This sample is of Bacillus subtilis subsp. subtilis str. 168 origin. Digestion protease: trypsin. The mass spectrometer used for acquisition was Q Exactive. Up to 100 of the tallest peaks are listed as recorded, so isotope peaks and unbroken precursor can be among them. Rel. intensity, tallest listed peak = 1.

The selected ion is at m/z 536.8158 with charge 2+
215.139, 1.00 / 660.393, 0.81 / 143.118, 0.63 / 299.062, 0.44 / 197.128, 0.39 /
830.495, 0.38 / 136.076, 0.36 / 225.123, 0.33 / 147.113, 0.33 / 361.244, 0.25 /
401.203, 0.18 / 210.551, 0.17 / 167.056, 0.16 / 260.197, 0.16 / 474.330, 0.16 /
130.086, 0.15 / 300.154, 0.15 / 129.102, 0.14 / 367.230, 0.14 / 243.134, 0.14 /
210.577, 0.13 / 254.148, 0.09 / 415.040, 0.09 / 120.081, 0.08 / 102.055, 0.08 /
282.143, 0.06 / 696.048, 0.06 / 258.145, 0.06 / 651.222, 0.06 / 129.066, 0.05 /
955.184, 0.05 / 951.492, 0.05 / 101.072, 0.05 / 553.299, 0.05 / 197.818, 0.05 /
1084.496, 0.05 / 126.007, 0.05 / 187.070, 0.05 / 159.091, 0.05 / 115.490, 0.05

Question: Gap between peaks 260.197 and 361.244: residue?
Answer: The match is threonine (T): gap 101.047, residue mass 101.048.

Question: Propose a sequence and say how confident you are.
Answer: ELGIGEITLK
Probability correct: 0.99

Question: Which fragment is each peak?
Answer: [(102.055, "a1"), (129.102, "y1-H2O"), (130.086, "y1-NH3"), (147.113, "y1"), (187.070, "int GE"), (215.139, "a2"), (225.123, "b2-H2O"), (243.134, "b2"), (260.197, "y2"), (282.143, "b3-H2O"), (300.154, "b3"), (361.244, "y3"), (401.203, "int GEIT"), (474.330, "y4"), (660.393, "y6"), (830.495, "y8")]